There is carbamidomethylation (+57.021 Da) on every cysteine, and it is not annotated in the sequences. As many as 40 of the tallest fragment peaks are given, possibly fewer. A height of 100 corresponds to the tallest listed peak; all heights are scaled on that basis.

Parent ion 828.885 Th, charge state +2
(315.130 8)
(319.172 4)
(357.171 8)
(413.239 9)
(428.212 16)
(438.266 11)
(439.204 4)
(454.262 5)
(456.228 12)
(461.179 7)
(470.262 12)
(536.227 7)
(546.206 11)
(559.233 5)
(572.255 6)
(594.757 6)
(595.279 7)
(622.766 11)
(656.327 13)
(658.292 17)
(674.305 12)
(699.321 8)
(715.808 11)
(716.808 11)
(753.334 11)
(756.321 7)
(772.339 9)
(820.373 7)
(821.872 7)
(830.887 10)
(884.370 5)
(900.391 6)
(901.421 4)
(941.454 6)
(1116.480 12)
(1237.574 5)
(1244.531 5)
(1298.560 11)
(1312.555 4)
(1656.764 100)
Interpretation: unidentified
Neutral mass: 1655.755 Da

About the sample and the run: Species of origin: Homo sapiens. Proteins were digested with trypsin. Analysis was carried out on timsTOF Pro. Fragments with a clear isotope pattern were recalculated as singly charged ions.